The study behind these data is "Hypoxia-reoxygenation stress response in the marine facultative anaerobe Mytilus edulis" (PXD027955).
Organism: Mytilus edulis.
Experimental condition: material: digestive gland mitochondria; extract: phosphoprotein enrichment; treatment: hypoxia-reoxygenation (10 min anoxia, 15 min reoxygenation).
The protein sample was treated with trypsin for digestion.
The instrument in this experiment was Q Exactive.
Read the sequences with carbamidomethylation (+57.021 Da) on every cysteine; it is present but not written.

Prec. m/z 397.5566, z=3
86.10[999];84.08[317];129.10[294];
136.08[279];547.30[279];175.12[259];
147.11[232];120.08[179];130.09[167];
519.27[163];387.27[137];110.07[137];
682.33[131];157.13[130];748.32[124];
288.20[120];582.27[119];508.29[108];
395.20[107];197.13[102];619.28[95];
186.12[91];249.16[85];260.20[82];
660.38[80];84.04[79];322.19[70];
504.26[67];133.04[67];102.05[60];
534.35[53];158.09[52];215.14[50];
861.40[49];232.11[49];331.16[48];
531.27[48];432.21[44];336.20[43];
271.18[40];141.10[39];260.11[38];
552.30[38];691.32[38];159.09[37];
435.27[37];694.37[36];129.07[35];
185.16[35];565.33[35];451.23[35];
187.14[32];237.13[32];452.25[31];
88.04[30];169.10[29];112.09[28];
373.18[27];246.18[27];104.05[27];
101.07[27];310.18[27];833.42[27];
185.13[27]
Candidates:
1. SKDTVLCVIR - almost certain, 99%
Mass error: -0.8 ppm; Explained intensity: 40%; Bonds covered: 7 of 9; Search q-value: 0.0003; From protein: Gasdermin pore forming domain-containing protein (MEDL_1175, A0A8S3PQT0); Position in protein: 178-187; Protein's organism: Mytilus edulis
Marked peaks:
- 86.10: Imm-L/I
- 84.08: Imm-K-NH3
- 547.30: y4
- 175.12: y1
- 387.27: y3
- 288.20: y2
- 660.38: y5
- 133.04: Imm-C(cam)
- 158.09: y1-NH3
- 331.16: b3
- 531.27: b5
- 432.21: b4
- 271.18: y2-NH3
- 88.04: Imm-D
- 112.09: Imm-R-NH3